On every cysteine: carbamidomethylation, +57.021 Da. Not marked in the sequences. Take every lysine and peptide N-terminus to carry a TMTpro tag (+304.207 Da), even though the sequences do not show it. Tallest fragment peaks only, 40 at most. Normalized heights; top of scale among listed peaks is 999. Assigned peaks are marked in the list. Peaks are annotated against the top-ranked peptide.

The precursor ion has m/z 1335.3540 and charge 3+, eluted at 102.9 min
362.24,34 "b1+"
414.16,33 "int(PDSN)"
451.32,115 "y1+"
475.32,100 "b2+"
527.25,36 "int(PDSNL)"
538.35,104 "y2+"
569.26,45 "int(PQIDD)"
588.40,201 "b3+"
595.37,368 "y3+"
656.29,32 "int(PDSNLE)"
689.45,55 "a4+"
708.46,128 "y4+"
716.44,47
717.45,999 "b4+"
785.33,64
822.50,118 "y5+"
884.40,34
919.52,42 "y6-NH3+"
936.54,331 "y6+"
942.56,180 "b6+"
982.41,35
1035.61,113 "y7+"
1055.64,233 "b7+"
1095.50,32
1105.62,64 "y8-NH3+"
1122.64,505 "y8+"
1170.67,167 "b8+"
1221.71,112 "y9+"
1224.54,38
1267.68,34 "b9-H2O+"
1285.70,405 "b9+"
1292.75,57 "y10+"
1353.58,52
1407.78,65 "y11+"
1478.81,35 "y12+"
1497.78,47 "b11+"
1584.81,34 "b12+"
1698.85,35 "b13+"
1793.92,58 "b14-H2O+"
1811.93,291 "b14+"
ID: GLLEPQIDDPDSNLEEVIDEADAVSVNNLGSK
Confidence: confident, 99%
Close rivals: none
PTMs: only the fixed ones
Theoretical neutral mass: 4003.0407 Da
Precursor error: -0.1 ppm
Intensity explained: 94%
Backbone bonds with an ion: 24 of 31
Species: Rattus norvegicus
Neutral mass: 4003.040 Da
Stretches of unproven order: P5-Q6, P10-D11, E15-E20

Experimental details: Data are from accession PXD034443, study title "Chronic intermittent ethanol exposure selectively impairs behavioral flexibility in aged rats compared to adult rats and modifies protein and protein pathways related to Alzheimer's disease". The sample is from Rattus norvegicus. Digestion of the proteins employed trypsin. Source instrument: Q Exactive HF.